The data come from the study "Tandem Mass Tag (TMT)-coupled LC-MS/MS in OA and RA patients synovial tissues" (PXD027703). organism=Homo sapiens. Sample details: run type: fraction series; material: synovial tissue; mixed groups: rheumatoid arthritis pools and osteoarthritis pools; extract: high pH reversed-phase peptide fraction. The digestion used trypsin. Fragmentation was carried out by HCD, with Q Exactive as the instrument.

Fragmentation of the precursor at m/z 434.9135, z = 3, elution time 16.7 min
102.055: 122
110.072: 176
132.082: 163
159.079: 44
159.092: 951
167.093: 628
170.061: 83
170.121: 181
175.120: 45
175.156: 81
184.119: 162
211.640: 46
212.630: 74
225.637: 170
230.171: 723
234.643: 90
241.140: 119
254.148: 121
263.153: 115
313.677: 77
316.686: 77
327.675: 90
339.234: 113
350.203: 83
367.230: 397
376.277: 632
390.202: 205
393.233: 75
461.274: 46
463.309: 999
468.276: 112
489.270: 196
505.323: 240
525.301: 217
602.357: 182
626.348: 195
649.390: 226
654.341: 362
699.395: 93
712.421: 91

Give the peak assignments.
y2 (463.31) | imm. W (159.09) | whole tag (230.17) | y1 (376.28) | b1 (367.23) | b4 (654.34) | y3 (649.39) | b3 (525.30) | a4 (626.35) | imm. H (110.07) | b2-H2O++ (225.64) | b1++ (184.12) | imm. E (102.06) | b3-H2O++ (254.15) | b3++ (263.15) | a1 (339.23) | b2 (468.28) | b2++ (234.64) | b4++ (327.68) | y3-NH3++ (316.69) | internal TG (159.08)

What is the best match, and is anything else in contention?
[TMT6plex]-HTGEWSK[TMT6plex] 99%

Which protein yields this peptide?
Collagen alpha-1(III) chain (COL3A1, P02461), residues 1420 to 1426.

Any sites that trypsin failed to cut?
Missed sites: 0.